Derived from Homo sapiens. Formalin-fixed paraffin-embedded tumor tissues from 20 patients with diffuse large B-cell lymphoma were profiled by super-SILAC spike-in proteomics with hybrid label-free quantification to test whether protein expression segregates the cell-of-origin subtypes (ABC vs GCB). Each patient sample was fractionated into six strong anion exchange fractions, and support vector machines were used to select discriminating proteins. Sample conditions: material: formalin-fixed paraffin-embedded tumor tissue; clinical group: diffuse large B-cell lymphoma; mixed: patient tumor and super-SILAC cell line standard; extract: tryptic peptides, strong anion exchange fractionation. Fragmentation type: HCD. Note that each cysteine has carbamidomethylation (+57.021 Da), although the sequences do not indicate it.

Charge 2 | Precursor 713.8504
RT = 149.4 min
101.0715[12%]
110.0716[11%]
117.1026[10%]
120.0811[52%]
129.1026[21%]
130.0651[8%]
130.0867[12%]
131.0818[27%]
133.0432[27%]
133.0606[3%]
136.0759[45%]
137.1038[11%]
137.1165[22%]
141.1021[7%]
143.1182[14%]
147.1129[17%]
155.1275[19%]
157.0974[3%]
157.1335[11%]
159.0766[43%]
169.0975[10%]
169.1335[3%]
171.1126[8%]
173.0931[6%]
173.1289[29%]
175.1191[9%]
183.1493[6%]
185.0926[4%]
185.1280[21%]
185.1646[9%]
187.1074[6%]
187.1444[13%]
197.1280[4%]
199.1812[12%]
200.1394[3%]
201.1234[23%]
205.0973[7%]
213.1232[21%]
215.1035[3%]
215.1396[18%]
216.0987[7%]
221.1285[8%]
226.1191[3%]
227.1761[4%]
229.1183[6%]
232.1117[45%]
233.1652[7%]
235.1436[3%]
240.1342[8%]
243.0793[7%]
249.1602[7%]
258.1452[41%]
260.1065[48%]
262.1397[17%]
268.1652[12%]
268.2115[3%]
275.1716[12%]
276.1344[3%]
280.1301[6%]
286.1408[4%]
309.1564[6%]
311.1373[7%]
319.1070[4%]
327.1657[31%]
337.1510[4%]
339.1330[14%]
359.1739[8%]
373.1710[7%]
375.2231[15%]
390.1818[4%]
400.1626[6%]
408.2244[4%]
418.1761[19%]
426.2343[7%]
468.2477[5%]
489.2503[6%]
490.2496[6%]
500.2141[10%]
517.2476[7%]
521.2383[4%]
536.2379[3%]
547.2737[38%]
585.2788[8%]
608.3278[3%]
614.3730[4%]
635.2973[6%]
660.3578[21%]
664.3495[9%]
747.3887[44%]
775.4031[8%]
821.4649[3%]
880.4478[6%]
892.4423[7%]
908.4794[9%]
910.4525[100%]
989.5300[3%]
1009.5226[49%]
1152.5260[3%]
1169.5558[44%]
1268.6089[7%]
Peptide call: SAVCVYSLGDIDK
Posterior probability: 99%
PTMs: only the fixed ones | Formula: C61H99N15O22S | Monoisotopic mass: 1425.6810 Da | Bonds covered: 11 of 12 | Protein: Semaphorin-7A (SEMA7A, O75326) | Observed mass: 1425.686 Da
Assignments:
mz,ion
129.1026,y1-H2O+
130.0867,y1-NH3+
131.0818,a2+
133.0432,imm. C(cam)
136.0759,imm. Y
143.1182,int. AV-CO
147.1129,y1+
159.0766,b2+
171.1126,int. AV
173.1289,int. SL-CO
201.1234,int. SL
229.1183,int. DI
232.1117,int. VC-CO
240.1342,b3-H2O+
258.1452,b3+
260.1065,int. VC
262.1397,y2+
286.1408,int. LGD
359.1739,int. VCV
373.1710,int. SLGD
375.2231,y3+
390.1818,a4+
400.1626,b4-H2O+
418.1761,b4+
489.2503,a5+
490.2496,y4+
517.2476,b5+
547.2737,y5+
585.2788,y10++
660.3578,y6+
747.3887,y7+
892.4423,y8-H2O+
910.4525,y8+
1009.5226,y9+
1152.5260,y10-NH3+
1169.5558,y10+
1268.6089,y11+